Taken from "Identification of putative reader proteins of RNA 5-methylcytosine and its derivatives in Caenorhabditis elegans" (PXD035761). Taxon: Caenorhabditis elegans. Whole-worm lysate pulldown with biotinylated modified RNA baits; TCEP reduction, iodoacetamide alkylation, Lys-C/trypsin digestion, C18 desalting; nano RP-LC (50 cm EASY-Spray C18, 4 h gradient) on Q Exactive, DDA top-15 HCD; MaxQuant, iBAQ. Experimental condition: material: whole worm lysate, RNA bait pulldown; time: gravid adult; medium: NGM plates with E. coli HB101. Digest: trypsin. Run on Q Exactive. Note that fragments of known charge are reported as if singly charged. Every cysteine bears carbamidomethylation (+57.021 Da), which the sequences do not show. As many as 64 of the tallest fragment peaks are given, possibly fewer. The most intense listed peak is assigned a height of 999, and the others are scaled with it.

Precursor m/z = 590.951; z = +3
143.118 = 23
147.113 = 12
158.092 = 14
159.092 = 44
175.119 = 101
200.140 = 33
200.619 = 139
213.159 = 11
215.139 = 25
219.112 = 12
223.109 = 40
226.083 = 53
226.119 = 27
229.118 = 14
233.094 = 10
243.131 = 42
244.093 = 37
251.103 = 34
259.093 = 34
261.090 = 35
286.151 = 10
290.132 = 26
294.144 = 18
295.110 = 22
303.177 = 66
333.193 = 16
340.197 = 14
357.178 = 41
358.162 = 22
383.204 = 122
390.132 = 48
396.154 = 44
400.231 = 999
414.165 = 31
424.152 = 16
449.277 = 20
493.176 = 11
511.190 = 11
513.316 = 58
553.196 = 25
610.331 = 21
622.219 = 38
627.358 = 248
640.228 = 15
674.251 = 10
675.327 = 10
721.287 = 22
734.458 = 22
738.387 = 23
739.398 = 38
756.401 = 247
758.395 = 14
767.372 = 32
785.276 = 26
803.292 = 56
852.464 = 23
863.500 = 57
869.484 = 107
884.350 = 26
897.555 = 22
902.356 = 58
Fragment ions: 175.119 -> y1; 303.177 -> y3; 400.231 -> y4; 200.619 -> y4++; 513.316 -> y5; 627.358 -> y6; 756.401 -> y7; 869.484 -> y8; 251.103 -> b2; 414.165 -> b3; 674.251 -> b5; 803.292 -> b6; 902.356 -> b7; 158.092 -> y1-NH3; 286.151 -> y3-NH3; 383.204 -> y4-NH3; 610.331 -> y6-NH3; 738.387 -> y7-H2O; 852.464 -> y8-NH3; 233.094 -> b2-H2O; 396.154 -> b3-H2O; 785.276 -> b6-H2O; 884.350 -> b7-H2O; 223.109 -> a2; 213.159 -> internal VI; 226.083 -> internal EN-H2O; 226.119 -> internal PGA; 229.118 -> internal EV; 244.093 -> internal EN; 259.093 -> internal EE; 261.090 -> internal ME; 295.110 -> internal YM; 357.178 -> internal IEN; 358.162 -> internal EEV; 390.132 -> internal MEE; 424.152 -> internal YME; 553.196 -> internal YMEE
Candidates, best first:
1. YSYMEEVIENIPGAR: 99%
Modifications: none | Elemental formula: C78H119N19O26S | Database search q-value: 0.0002 | Neutral mass: 1769.831 Da